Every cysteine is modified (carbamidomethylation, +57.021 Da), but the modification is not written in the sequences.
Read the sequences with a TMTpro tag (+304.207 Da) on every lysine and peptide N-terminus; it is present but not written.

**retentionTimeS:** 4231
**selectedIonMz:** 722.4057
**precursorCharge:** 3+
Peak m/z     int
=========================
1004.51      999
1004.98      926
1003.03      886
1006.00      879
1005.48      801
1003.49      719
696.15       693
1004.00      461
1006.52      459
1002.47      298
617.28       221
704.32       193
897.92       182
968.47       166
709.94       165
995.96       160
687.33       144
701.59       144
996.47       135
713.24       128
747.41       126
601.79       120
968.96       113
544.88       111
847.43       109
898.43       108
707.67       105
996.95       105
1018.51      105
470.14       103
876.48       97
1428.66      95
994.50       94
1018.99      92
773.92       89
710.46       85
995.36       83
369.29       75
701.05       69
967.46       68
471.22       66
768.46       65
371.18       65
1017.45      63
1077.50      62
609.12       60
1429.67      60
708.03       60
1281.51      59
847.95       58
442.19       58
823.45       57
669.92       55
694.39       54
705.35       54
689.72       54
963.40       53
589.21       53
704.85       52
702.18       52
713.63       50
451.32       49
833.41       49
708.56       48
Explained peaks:
371.18 y3+ +PVR
747.41 y6+ +QFT
876.48 y7+ +E
963.40 y8+ +S
1077.50 y9+ +N
1281.51 y11+ +GF
1428.66 y12+ +F
369.29 b1++ +K
544.88 b4++ +FGF
601.79 b5++ +N
709.94 b7++ +SE
773.92 b8++ +Q
847.43 b9++ +F
897.92 b10++ +T
995.96 b12++ +PV
701.05 b7-H2O++
1429.67 y12+ 13C
ID: KFGFNSEQFTPVR
Certainty: 0.90
Not ruled out: none
Chemical formula: C88[13C]14H155N21[15N]4O26
Precursor mass error: +1.2 ppm
Explained intensity: 14%
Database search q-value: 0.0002
Observed mass: 2164.195 Da
Order not fixed by the main ion series: G3-F4, P11-V12

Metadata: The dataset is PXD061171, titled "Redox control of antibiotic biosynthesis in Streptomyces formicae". Sampled organism(s): Streptomyces formicae. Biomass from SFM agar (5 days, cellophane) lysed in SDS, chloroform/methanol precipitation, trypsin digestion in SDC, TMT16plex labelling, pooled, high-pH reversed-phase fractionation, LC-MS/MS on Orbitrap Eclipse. Conditions of this sample: material: whole-cell biomass; medium: SFM agar; time: 5 days growth. Enzyme used for proteolysis: trypsin. The measurements used Orbitrap Eclipse as the mass spectrometer and CID for fragmentation. Fragment masses are of low resolution, good to about 0.5 m/z.